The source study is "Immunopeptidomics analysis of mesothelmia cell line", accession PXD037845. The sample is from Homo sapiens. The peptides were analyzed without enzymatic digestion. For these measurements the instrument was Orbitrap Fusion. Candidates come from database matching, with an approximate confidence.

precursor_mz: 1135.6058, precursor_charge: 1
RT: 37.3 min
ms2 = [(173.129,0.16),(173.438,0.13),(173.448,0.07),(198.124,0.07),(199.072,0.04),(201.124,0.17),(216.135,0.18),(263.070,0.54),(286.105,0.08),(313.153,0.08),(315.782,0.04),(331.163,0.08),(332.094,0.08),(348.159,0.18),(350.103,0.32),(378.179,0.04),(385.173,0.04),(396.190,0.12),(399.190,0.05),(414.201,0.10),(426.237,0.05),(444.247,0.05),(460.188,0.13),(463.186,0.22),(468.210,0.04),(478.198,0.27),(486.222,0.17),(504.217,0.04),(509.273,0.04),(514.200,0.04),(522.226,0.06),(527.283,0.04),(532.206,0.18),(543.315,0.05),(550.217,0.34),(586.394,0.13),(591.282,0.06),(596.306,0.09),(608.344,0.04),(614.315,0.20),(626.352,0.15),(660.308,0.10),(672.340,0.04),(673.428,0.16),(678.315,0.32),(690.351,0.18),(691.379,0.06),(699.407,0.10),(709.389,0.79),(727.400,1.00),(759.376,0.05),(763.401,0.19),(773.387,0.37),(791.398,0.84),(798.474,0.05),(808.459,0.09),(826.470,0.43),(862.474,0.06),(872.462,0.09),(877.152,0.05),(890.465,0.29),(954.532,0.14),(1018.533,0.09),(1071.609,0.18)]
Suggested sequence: TVM[+15.9949]DSKIVQV
Conf.: 99%
Elemental formula: C48H86N12O17S; Calculated monoisotopic mass: 1134.5955 Da; Precursor error: +2.7 ppm; Backbone bonds with an ion: 8 of 9; Measured neutral mass: 1134.599 Da; Residues the ladder does not order: T1-V2
Explained peaks: 173.129 a2 | 201.124 b2 | 313.153 internal DSK-H2O | 331.163 internal DSK | 332.094 internal M[+15.9949]DS-H2O | 348.159 b3 | 350.103 internal M[+15.9949]DS | 399.190 b4-CH4SO | 444.247 internal DSKI | 463.186 b4 | 478.198 internal M[+15.9949]DSK | 486.222 b5-CH4SO | 522.226 a5 | 532.206 b5-H2O | 550.217 b5 | 586.394 y5 | 614.315 b6-CH4SO | 660.308 b6-H2O | 673.428 y6 | 678.315 b6 | 727.400 b7-CH4SO | 763.401 a7 | 773.387 b7-H2O | 791.398 b7 | 826.470 b8-CH4SO | 862.474 a8 | 872.462 b8-H2O | 890.465 b8 | 954.532 b9-CH4SO | 1018.533 b9 | 1071.609 precursor-CH4SO